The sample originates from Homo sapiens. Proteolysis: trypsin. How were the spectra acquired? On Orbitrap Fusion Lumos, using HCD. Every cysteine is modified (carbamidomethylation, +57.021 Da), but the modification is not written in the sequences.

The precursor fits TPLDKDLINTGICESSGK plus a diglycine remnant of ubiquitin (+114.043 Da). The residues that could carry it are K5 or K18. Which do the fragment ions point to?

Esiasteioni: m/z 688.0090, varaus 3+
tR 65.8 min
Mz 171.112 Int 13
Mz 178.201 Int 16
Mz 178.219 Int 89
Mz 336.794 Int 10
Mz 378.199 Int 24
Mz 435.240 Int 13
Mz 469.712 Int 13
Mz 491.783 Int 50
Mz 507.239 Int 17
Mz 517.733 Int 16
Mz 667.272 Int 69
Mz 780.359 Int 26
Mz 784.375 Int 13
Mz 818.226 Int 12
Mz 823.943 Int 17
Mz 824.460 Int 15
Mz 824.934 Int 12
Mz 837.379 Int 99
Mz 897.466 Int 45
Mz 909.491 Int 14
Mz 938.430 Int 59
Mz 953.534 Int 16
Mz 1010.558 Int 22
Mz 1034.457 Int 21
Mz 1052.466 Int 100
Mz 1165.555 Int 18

When tested against y6 at 667.272, y8 at 837.379 and y9 at 938.430, the placement at K5 holds and the placement at K18 does not. Site = K5; peptide = TPLDK(gg)DLINTGICESSGK.

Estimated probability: 99%
What each peak is: 171.112 a2 | 378.199 y4 | 469.712 y9^2+ | 507.239 y5 | 517.733 y10-H2O^2+ | 667.272 y6 | 780.359 y7 | 784.375 b6 | 837.379 y8 | 897.466 b7 | 938.430 y9 | 1010.558 b8 | 1034.457 y10-H2O | 1052.466 y10 | 1165.555 y11